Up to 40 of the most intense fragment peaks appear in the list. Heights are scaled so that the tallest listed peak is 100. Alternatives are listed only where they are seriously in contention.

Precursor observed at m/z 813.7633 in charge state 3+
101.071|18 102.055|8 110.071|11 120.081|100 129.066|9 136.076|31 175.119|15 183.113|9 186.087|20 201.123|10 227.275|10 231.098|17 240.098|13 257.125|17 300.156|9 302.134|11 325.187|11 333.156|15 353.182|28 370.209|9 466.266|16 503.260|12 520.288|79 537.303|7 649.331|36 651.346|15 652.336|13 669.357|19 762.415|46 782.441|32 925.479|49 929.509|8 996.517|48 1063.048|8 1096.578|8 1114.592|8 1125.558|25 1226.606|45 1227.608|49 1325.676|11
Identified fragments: y1 +R = 175.119, y4 +PTF = 520.288, y5 +E = 649.331, y6 +I = 762.415, y7 +Y = 925.479, y8 +A = 996.517, y9 +E = 1125.558, y10 +T = 1226.606, y11 +V = 1325.676, b2 +QQ = 257.125, b3 +I = 370.209, b6 +LAD = 669.357, b7 +L = 782.441, b8 +F = 929.509, b10 +GQ = 1114.592, y4-NH3 = 503.260, b2-NH3 = 240.098, b3-NH3 = 353.182, b4-NH3 = 466.266, b5-NH3 = 537.303, b6-H2O = 651.346, b6-NH3 = 652.336, b10-H2O = 1096.578, a1 = 101.071, int VT-H2O = 183.113, int GQ = 186.087, int VT = 201.123, int TE = 231.098, int LAD = 300.156, int TEA = 302.134, int FGQ = 333.156, immonium E = 102.055, immonium F = 120.081, immonium Y = 136.076, y10 isotope = 1227.608
Proposed peptide: QQILADLFGQVTEAYIEPTFR - 90%
Modified residues: none; Monoisotopic mass: 2438.2482 Da; Error: +8.1 ppm; Matched intensity: 95%; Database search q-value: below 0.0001; Stretches of unproven order: L4-D6, G9-Q10, P18-F20

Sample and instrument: Proteins were digested with trypsin. Fragmented using HCD.